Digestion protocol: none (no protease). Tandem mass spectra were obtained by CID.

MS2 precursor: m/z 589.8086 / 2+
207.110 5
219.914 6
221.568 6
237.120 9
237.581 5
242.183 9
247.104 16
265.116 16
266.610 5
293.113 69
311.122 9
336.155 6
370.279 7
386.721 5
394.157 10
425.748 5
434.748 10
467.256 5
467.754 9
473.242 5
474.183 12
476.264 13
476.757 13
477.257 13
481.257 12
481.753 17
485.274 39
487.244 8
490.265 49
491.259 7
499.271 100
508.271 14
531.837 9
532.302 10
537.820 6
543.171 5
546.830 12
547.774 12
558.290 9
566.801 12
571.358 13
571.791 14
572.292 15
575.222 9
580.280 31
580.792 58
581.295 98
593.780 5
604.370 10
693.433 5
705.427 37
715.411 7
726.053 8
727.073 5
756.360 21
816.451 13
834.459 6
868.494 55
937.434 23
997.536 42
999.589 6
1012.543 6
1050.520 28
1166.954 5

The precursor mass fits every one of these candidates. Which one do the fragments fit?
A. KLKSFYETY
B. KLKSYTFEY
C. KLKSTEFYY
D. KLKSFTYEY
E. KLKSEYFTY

Best fit: D

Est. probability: 99%
Interpreted peaks: [(237.120, "internal-TY-CO"), (242.183, "b2"), (265.116, "internal-TY"), (293.113, "y2-H2O"), (311.122, "y2"), (336.155, "internal-SFT"), (370.279, "b3"), (394.157, "internal-TYE"), (425.748, "b7-H2O++"), (434.748, "b7++"), (474.183, "y3"), (490.265, "b8-H2O++"), (499.271, "b8++"), (580.792, "precursor-H2O++"), (581.295, "precursor-NH3++"), (604.370, "b5"), (705.427, "b6"), (868.494, "b7"), (937.434, "y7"), (997.536, "b8"), (1050.520, "y8")]